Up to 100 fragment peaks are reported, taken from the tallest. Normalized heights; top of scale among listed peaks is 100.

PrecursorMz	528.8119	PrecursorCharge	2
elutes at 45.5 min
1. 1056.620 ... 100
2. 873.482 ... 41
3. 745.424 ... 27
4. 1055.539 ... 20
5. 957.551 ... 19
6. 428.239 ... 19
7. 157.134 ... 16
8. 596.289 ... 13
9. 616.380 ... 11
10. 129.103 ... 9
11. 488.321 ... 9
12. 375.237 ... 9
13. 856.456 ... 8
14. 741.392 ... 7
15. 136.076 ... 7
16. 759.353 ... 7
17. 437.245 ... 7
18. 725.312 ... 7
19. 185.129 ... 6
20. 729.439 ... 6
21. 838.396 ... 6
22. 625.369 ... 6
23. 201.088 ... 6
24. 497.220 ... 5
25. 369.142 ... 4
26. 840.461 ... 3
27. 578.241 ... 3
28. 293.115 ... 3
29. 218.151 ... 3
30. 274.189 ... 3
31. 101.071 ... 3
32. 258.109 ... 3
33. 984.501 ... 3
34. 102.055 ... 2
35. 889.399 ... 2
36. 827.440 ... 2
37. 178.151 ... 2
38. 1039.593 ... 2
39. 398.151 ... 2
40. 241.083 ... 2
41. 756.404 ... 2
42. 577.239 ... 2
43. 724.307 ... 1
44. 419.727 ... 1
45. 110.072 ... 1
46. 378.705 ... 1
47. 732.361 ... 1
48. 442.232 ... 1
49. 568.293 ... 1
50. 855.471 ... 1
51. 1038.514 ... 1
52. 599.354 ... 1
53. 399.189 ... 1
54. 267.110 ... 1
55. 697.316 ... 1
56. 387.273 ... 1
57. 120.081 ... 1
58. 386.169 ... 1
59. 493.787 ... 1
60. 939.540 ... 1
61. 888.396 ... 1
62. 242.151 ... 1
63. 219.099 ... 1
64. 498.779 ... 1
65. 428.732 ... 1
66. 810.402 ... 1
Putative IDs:
1. VLDGRELRV - 90%
Modified residues: none
Chemical formula: C45H81N15O14
Precursor mass error: +0.5 ppm
Bonds covered: 5 of 8
Ions assigned: 274.189: y2, 387.273: y3, 729.439: y6, 957.551: y8, 939.540: b8, 827.440: y7-NH3, 1056.620: precursor, 102.055: immonium E
Likely interfering peptide: AIQEQITRV (2+), giving 185.129: b2, 375.237: y3, 442.232: b4, 488.321: y4, 616.380: y5, 745.424: y6, 873.482: y7

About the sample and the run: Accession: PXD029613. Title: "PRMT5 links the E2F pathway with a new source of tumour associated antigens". This one is from Homo sapiens. Immunopeptidomics of HLA class I peptides from HCT116 colon cancer cells treated with the PRMT5 inhibitor T1-44 or DMSO vehicle. The aim is to find retained-intron-derived peptides presented on MHC class I after PRMT5 inhibition. Recorded for this sample: strain: HCT116; material: colon cancer cells. Data were acquired on peptides that had not been treated with a protease. The mass spectrometer was Orbitrap Fusion Lumos.